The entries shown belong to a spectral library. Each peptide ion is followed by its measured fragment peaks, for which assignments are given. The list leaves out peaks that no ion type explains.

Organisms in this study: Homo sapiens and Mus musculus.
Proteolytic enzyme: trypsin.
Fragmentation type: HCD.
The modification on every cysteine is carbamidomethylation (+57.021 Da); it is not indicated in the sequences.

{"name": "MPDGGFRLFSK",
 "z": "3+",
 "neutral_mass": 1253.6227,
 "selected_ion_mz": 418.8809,
 "mzs": [120.080, 129.102, 130.086, 147.113, 185.092, 213.087, 216.135, 234.145, 375.201, 456.257, 513.773, 553.296, 553.783, 562.297, 854.480, 911.510, 1008.521, 1009.519, 1026.535],
 "intensities": [38.2, 43.0, 29.1, 35.8, 30.5, 34.0, 10.7, 23.8, 48.5, 54.3, 54.4, 10.4, 6.7, 100.0, 7.1, 54.6, 9.0, 10.3, 88.3],
 "ion": ["immonium F", "y1-H2O", "y1-NH3", "y1", "int PD-CO", "int PD", "y2-H2O", "y2", "y10^3", "y8^2", "y9^2", "y10-H2O^2", "y10-NH3^2", "y10^2", "y7", "y8", "y9-H2O", "y9-H2O M+1", "y9"]}
Conf.: 0.99

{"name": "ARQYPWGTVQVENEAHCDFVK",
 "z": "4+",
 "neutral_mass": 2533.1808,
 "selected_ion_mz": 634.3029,
 "mzs": [110.071, 120.081, 129.102, 130.086, 136.076, 147.113, 173.128, 200.139, 201.123, 228.133, 519.266, 674.303, 729.820, 738.331, 802.400, 805.366, 859.422, 876.403, 942.455, 960.468, 1119.480, 1248.529],
 "intensities": [41.0, 100.0, 76.2, 38.6, 81.9, 69.1, 33.7, 23.6, 23.1, 25.4, 94.7, 40.3, 51.5, 30.6, 26.2, 25.7, 26.1, 30.7, 30.6, 33.5, 26.5, 28.7],
 "ion": ["immonium H", "immonium F", "y1-H2O", "y1-NH3", "immonium Y", "y1", "int TV-CO", "int VQ-CO", "int TV", "int VQ", "b4", "y11^2", "y12-NH3^2", "y12^2", "b6", "y6", "b7", "y7", "b8-H2O", "b8", "y9", "y10"]}
Conf.: 0.99

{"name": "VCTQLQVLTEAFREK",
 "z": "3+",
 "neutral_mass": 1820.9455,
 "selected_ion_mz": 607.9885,
 "mzs": [120.081, 129.102, 133.043, 147.113, 230.113, 232.111, 242.149, 260.106, 343.198, 390.144, 440.732, 489.211, 497.270, 503.229, 579.324, 602.310, 610.832, 650.361, 667.379, 722.897, 730.358, 779.404, 781.930, 861.945, 880.450, 993.536, 1092.601, 1220.659, 1333.751],
 "intensities": [12.0, 10.7, 12.5, 8.7, 40.9, 19.8, 15.7, 37.5, 13.0, 10.2, 10.6, 8.5, 8.7, 9.0, 15.4, 17.7, 9.3, 33.9, 19.3, 13.0, 21.1, 32.5, 52.2, 31.5, 100.0, 73.8, 43.4, 35.1, 22.0],
 "ion": ["immonium F", "y1-H2O", "immonium C(cam)", "y1", "int TQ", "a2", "int QL", "b2", "int TQL", "int CTQ", "y7^2", "b4", "y8^2", "int CTQL", "y4", "precursor-NH3^3", "y10^2", "y5", "y11^2", "y12-NH3^2", "b6", "y6", "y13^2", "y14^2", "y7", "y8", "y9", "y10", "y11"]}
Conf.: 0.99